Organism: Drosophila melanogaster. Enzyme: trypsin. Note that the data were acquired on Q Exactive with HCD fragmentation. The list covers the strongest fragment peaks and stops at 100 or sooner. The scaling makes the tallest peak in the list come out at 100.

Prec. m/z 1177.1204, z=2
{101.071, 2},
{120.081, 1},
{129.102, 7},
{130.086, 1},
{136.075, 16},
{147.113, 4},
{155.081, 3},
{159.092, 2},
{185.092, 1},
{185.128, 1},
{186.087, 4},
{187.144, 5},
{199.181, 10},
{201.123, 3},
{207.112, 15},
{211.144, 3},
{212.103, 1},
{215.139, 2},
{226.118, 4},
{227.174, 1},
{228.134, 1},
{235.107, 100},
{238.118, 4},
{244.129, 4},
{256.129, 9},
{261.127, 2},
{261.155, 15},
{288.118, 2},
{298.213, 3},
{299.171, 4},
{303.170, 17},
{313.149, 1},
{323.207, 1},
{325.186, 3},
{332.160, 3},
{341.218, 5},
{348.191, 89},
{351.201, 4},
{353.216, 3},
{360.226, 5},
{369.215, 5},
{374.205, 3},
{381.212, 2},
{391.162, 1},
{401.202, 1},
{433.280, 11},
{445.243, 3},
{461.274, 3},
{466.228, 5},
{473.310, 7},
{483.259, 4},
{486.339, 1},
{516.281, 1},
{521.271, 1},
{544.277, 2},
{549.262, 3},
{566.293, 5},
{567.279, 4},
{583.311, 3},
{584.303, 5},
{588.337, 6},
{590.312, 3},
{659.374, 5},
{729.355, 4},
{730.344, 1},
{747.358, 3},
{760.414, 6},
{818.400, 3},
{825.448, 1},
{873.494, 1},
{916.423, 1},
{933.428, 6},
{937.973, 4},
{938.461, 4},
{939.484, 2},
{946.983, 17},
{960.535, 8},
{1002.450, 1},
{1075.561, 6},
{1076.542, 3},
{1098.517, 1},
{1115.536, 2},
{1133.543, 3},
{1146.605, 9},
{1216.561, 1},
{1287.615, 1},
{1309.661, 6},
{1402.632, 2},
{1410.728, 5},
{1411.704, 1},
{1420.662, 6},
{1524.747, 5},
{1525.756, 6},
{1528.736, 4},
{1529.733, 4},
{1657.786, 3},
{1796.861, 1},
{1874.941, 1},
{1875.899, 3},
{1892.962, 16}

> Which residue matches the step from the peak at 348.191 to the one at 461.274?
Observed 113.083, residue mass 113.084, matched to leucine or isoleucine (L/I).

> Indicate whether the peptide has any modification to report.
No, none to report.

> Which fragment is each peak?
147.11: y1 | 261.16: y2 | 360.23: y3 | 473.31: y4 | 588.34: y5 | 659.37: y6 | 760.41: y7 | 873.49: y8 | 960.54: y9 | 1075.56: y10 | 1146.61: y11 | 1309.66: y12 | 1410.73: y13 | 1524.75: y14 | 1892.96: y18 | 946.98: y18++ | 235.11: b2 | 348.19: b3 | 461.27: b4 | 129.10: y1-H2O | 130.09: y1-NH3 | 244.13: y2-NH3 | 1874.94: y18-H2O | 937.97: y18-H2O++ | 938.46: y18-NH3++ | 207.11: a2 | 433.28: a4 | 155.08: int PG | 185.13: int AL | 187.14: int TL-CO | 199.18: int LI-CO | 201.12: int SL | 211.14: int IP | 215.14: int TL | 227.17: int LI | 228.13: int LN | 238.12: int PGT-H2O | 256.13: int PGT | 288.12: int TAD | 298.21: int ALI | 369.22: int IPGT | 401.20: int LTAD | 483.26: int PGTLN | 584.30: int PGTLNT | 136.08: immonium Y | 1525.76: y14 M+1

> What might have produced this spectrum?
{"YALIPGTLNTYADSLTADLVNK": "near certain, 99%"}

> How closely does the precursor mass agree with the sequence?
By calculation the m/z is 1177.1179, which means an error of +2.1 ppm.

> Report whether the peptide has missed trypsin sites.
No, none.

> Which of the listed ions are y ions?
y1, y2, y3, y4, y5, y6, y7, y8, y9, y10, y11, y12, y13, y14 and y18.